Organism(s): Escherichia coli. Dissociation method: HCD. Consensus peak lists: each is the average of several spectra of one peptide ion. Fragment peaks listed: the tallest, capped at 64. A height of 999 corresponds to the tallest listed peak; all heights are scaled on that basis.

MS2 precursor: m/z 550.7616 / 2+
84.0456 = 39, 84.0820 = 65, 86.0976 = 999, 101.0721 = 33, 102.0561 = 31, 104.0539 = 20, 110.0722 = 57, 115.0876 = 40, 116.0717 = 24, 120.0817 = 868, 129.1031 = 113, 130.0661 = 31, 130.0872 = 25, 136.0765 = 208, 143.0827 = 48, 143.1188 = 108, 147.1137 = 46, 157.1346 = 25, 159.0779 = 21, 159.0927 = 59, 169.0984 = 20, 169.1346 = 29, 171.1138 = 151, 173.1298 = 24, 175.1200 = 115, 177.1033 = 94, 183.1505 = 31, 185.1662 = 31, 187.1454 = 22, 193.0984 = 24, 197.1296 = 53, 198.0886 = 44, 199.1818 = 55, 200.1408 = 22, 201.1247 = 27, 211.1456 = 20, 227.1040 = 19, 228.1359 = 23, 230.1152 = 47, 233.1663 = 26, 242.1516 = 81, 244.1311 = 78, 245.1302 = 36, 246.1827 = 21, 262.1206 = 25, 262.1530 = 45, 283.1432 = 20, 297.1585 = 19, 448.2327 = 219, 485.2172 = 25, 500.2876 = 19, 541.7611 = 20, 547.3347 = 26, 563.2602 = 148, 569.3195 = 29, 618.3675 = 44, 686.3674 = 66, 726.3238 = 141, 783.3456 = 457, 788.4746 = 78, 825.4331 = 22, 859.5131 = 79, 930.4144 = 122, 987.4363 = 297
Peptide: LGFGYDWSR (confidence 99%)
Chemical formula: C52H69N13O14; Monoisotopic mass: 1099.5087 Da; Intensity explained: 68%; Cleavages seen: 8 of 8; Source protein: Leucine--tRNA ligase (leuS, P07813); Residues: 115-123; Protein's organism: Escherichia coli; Residues the ladder does not order: none
Identified fragments: 86.0976 Imm-L/I, 120.0817 Imm-F, 136.0765 Imm-Y, 143.1188 a2, 159.0927 Imm-W, 171.1138 b2, 175.1200 y1, 262.1206 int. GFG, 262.1530 y2, 448.2327 y3, 485.2172 y8-H2O++, 541.7611 p-H2O++, 563.2602 y4, 726.3238 y5, 783.3456 y6, 930.4144 y7, 987.4363 y8